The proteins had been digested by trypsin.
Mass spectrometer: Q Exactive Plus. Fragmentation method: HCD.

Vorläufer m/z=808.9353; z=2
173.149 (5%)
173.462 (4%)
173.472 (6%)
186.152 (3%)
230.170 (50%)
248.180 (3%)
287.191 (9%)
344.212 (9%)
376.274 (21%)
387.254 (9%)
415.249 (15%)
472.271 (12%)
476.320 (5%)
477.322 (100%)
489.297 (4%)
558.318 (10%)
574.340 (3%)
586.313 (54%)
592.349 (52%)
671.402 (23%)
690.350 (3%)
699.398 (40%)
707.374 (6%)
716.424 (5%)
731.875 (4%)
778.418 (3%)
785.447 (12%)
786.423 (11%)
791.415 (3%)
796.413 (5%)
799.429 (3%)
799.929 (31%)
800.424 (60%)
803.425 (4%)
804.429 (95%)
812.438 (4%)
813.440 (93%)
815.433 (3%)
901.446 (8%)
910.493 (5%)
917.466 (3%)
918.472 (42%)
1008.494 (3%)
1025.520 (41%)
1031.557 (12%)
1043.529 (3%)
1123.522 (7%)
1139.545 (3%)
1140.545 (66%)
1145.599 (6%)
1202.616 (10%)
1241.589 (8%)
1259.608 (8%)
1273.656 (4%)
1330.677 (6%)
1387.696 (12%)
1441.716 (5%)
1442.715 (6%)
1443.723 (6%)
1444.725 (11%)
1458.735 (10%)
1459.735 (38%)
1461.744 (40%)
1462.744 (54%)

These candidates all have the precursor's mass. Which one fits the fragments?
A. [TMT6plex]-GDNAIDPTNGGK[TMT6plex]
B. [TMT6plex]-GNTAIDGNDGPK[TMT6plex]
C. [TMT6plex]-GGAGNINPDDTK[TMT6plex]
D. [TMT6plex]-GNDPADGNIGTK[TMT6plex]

C = [TMT6plex]-GGAGNINPDDTK[TMT6plex]. Matched b and y ions: 4 for A, 4 for B, 22 for C and 6 for D.

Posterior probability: 0.99
Peak annotations: 230.170 (tag ion), 287.191 (b1), 344.212 (b2), 376.274 (y1), 387.254 (a3), 415.249 (b3), 472.271 (b4), 477.322 (y2), 558.318 (a5), 574.340 (y3-H2O), 586.313 (b5), 592.349 (y3), 671.402 (a6), 690.350 (y4-NH3), 699.398 (b6), 707.374 (y4), 785.447 (a7), 786.423 (y5-H2O), 796.413 (b7-NH3), 799.929 (prec-H2O 2+), 800.424 (prec-NH3 2+), 804.429 (y5), 813.440 (b7), 901.446 (y6-NH3), 910.493 (b8), 918.472 (y6), 1008.494 (b9-NH3), 1025.520 (b9), 1031.557 (y7), 1123.522 (b10-NH3), 1140.545 (b10), 1145.599 (y8), 1202.616 (y9), 1241.589 (b11), 1273.656 (y10), 1330.677 (y11)